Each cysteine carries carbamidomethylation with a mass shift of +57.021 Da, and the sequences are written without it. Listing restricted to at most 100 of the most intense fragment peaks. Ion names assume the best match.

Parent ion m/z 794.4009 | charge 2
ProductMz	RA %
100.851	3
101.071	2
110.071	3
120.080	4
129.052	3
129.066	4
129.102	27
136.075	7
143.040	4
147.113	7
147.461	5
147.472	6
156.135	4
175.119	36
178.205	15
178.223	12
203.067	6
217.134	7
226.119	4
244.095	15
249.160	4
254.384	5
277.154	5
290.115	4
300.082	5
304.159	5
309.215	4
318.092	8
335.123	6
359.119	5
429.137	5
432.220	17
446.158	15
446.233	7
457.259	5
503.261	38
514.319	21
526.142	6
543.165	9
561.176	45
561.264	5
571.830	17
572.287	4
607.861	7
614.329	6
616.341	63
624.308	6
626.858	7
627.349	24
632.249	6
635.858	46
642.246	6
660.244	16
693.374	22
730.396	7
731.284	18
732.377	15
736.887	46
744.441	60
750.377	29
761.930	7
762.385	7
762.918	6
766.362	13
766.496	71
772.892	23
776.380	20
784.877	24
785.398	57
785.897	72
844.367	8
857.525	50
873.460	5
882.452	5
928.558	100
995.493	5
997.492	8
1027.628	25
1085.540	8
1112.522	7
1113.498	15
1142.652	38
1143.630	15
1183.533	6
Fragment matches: y1 +R at 175.119; y2 +E at 304.159; y3 +Q at 432.220; y4 +A at 503.261; y5 +L at 616.341; y6 +K at 744.441; y7 +L at 857.525; y8 +A at 928.558; y9 +V at 1027.628; y9++ at 514.319; y10 +D at 1142.652; y10++ at 571.830; y11++ +Q at 635.858; y12++ +D at 693.374; y13++ +S at 736.887; b2 +DS at 203.067; b3 +D at 318.092; b4 +Q at 446.158; b5 +D at 561.176; b6 +V at 660.244; b7 +A at 731.284; b8 +L at 844.367; b10 +KL at 1085.540; y11-H2O++ at 626.858; y11-NH3++ at 627.349; b3-H2O at 300.082; b5-H2O at 543.165; b6-H2O at 642.246; a6 at 632.249; precursor-H2O++ at 785.398; precursor-NH3++ at 785.897; internal-DQ at 244.095; internal-DQD at 359.119; imm(Q) at 101.071
Sequence: DSDQDVALKLAQER 0.99
Monoisotopic mass: 1586.7900 Da; Backbone bonds with an ion: 13 of 13; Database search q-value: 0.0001

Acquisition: MS instrument: Orbitrap Fusion ETD | fragmentation: HCD. The sample consists of synthetic peptides.